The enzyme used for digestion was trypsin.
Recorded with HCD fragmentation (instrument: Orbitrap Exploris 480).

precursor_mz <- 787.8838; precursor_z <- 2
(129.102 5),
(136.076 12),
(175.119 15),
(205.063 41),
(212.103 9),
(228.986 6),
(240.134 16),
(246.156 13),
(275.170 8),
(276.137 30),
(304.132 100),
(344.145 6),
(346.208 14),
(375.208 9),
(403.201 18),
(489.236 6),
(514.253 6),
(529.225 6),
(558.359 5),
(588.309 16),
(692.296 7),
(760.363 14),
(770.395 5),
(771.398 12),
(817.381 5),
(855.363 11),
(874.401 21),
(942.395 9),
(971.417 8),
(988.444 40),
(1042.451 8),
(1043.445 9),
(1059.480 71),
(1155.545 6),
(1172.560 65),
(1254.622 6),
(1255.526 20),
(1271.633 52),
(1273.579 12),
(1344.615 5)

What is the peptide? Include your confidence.
M(+15.99)GVVLANGNDVNEAR
Confidence: very high

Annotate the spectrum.
175.119 [y1] | 205.063 [b2] | 240.134 [b3-CH4SO] | 246.156 [y2] | 276.137 [a3] | 304.132 [b3] | 375.208 [a4] | 403.201 [b4] | 489.236 [y4] | 588.309 [y5] | 817.381 [y7] | 874.401 [y8] | 971.417 [y9-NH3] | 988.444 [y9] | 1042.451 [y10-NH3] | 1059.480 [y10] | 1155.545 [y11-NH3] | 1172.560 [y11] | 1271.633 [y12]
Probable second peptide in the scan: ERNEYYSTETVAD, 2+, precursor 788.84. Ions: 692.296 [b5] | 855.363 [b6] | 942.395 [b7] | 1043.445 [b8]